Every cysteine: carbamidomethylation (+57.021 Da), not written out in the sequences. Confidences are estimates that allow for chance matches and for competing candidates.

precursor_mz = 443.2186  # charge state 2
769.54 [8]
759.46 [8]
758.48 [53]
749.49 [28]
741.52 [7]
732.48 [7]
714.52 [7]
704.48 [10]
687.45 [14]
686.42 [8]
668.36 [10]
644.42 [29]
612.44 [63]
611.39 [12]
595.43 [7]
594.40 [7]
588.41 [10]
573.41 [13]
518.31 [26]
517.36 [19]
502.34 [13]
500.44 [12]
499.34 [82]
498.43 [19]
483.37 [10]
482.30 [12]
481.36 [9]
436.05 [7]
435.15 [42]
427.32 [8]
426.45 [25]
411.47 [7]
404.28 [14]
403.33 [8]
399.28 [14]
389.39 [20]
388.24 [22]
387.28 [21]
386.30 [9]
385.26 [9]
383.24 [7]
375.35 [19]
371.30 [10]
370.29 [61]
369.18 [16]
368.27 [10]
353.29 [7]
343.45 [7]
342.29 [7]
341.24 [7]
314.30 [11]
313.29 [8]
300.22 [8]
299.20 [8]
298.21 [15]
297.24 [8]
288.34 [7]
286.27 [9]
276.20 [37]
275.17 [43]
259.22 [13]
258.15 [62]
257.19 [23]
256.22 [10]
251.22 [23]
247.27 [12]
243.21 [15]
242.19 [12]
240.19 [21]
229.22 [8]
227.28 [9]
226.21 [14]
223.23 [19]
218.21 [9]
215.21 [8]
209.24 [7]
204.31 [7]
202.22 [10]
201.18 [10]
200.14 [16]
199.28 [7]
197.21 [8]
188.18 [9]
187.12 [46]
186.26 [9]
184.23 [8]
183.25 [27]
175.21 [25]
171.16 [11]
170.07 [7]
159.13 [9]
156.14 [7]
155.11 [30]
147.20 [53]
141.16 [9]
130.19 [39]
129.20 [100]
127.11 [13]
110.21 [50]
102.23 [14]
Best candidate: (+26)-VGDALEQQ, likely
Measured neutral mass: 884.423 Da
Marked peaks: 147.20 is y1, 275.17 is y2, 404.28 is y3, 517.36 is y4, 588.41 is y5, 183.25 is b2, 298.21 is b3, 369.18 is b4, 482.30 is b5, 611.39 is b6, 129.20 is y1-H2O, 257.19 is y2-H2O, 387.28 is y3-NH3, 686.42 is y6-NH3, 155.11 is a2, 341.24 is a4, 435.15 is p-NH3^2

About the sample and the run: Proteolytic enzyme: trypsin. What were the spectra measured on? Orbitrap Fusion Lumos. Fragment tolerance: 0.5 m/z.